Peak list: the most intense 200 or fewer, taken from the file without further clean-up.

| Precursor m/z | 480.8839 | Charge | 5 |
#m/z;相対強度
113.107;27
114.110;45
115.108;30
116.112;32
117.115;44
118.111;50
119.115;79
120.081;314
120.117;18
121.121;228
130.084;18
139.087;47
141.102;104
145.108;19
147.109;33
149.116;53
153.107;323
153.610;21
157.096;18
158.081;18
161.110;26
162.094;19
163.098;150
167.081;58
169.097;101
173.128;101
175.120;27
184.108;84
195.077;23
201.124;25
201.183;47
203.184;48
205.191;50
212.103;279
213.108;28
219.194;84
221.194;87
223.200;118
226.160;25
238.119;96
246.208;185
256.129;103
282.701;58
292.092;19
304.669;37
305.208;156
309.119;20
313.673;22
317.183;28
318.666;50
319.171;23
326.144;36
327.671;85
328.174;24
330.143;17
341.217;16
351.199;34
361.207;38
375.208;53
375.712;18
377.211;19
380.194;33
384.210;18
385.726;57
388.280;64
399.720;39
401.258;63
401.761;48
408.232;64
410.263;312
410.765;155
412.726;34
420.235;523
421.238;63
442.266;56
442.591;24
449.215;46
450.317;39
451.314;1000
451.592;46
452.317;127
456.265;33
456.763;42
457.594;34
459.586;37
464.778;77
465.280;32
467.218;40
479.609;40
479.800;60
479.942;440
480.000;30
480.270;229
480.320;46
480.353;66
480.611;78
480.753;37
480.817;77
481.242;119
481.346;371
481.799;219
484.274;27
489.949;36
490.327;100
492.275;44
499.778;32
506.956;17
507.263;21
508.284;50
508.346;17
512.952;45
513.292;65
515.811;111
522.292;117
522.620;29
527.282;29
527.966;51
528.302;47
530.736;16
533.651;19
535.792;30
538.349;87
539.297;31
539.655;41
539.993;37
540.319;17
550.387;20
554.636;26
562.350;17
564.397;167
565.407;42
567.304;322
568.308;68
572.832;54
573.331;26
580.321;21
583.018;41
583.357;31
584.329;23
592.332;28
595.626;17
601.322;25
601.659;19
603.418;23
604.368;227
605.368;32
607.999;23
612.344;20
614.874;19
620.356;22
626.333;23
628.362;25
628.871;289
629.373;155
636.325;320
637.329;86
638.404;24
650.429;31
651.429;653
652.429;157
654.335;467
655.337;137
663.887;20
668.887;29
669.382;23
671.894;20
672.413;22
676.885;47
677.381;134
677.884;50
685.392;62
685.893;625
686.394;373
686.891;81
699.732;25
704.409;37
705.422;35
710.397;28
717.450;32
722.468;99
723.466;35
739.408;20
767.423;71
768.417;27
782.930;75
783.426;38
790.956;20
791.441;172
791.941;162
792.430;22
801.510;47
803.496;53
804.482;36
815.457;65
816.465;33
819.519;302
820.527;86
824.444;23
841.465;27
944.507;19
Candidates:
1. (itraq8)-DFSIGK(itraq8)NPNPASIK(itraq8)	firm, 99%
Mods: an iTRAQ 8-plex tag on the N-terminus, an iTRAQ 8-plex tag on K6 and an iTRAQ 8-plex tag on K14
Chemical formula: C87[13C]21H178N27[15N]3O30
Monoisotopic mass: 2399.3941 Da
Share of listed intensity explained: 60%
Protein match: Photosystem I reaction center subunit II (psaD, A0A6B9XSC4)
Position in protein: 117-130
Organism: Phaeodactylum tricornutum
Neutral mass: 2399.383 Da
Stretches of unproven order: P8-N9
Marked peaks: reporter ion = 113.107 | reporter ion = 114.110 | reporter ion = 115.108 | reporter ion = 116.112 | reporter ion = 117.115 | reporter ion = 118.111 | reporter ion = 119.115 | reporter ion = 120.117 | reporter ion = 121.121 | int(PA-28) = 141.102 | int(PA) = 169.097 | int(SI-28) = 173.128 | int(NP-28) = 184.108 | int(SI) = 201.124 | int(NP) = 212.103 | int(NP)+i = 213.108 | y1(2+) = 226.160 | int(PAS-18) = 238.119 | int(PAS) = 256.129 | y2(2+) = 282.701 | intact tag = 305.208 | int(NPN) = 326.144 | y5-18(2+) = 401.258 | y5-18(2+)+i = 401.761 | y5(2+) = 410.263 | y5(2+)+i = 410.765 | b1 = 420.235 | b1+i = 421.238 | y1 = 451.314 | y1+i = 452.317 | int(PNPAS) = 467.218 | int(GK(itraq8)) = 490.327 | y7(2+) = 515.811 | y2 = 564.397 | b2 = 567.304 | b2+i = 568.308 | y8(2+) = 572.832 | y8(2+)+i = 573.331 | y11(3+) = 583.018 | y11(3+)+i = 583.357 | int(GK(itraq8)N) = 604.368 | int(GK(itraq8)N)+i = 605.368 | b6-17(2+) = 620.356 | a3 = 626.333 | b6(2+) = 628.871 | b6(2+)+i = 629.373 | b3-18 = 636.325 | b3-18+i = 637.329 | y3 = 651.429 | y3+i = 652.429 | b3 = 654.335 | b3+i = 655.337 | b7-18(2+) = 676.885 | b7-17(2+) = 677.381 | b7-17(2+)+i = 677.884 | b7(2+) = 685.893 | b7(2+)+i = 686.394 | b7(2+)+2i = 686.891 | int(IGK(itraq8)N) = 717.450 | y4 = 722.468 | y4+i = 723.466 | b4 = 767.423 | b9-17(2+) = 782.930 | b9-17(2+)+i = 783.426 | b9(2+) = 791.441 | b9(2+)+i = 791.941 | y5-18 = 801.510 | y5 = 819.519 | y5+i = 820.527 | b5 = 824.444

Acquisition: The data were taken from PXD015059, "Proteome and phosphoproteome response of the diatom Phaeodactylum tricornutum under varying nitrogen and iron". The biological source of the sample is Phaeodactylum tricornutum. Sample conditions: material: cells. Enzyme used for proteolysis: trypsin. Which instrument? LTQ Orbitrap Velos.